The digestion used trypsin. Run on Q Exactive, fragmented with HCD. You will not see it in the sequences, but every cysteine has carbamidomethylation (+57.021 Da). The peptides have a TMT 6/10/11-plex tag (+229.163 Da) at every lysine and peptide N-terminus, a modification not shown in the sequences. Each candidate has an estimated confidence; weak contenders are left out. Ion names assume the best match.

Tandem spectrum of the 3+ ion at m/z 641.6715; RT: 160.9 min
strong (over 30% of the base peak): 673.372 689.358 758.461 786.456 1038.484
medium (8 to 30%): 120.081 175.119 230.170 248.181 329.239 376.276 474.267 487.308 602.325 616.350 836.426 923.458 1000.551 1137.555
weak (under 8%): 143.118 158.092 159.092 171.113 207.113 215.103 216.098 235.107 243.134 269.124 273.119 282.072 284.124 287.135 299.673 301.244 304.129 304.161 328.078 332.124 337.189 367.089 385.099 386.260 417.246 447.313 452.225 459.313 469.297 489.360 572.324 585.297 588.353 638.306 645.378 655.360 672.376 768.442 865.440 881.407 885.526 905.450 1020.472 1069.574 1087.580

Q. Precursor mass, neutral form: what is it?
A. The value is 1921.993 Da, the product of (m/z − 1.00728) and 3.

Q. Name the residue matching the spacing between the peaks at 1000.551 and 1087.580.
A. Taking the difference yields 87.029, in agreement with serine (S), residue mass 87.032.

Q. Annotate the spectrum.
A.
175.119,y1
304.161,y2
417.246,y3
474.267,y4
602.325,y5
689.358,y6
836.426,y7
923.458,y8
1038.484,y9
1137.555,y10
329.239,b1
386.260,b2
487.308,b3
616.350,b4
673.372,b5
786.456,b6
885.526,b7
1000.551,b8
1087.580,b9
158.092,y1-NH3
287.135,y2-NH3
585.297,y5-NH3
905.450,y8-H2O
1020.472,y9-H2O
469.297,b3-H2O
655.360,b5-H2O
768.442,b6-H2O
1069.574,b9-H2O
301.244,a1
459.313,a3
588.353,a4
645.378,a5
758.461,a6
143.118,internal GL-CO
171.113,internal GL
207.113,internal SF-CO
215.103,internal VD
216.098,internal SQ
235.107,internal SF
243.134,internal LE
273.119,internal SQG
120.081,Imm-F
230.170,cleaved tag

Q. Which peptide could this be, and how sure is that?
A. VGTEGLVDSFSQGLER
P(correct): 99%
Close rivals: none found

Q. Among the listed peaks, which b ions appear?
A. b1, b2, b3, b4, b5, b6, b7, b8 and b9.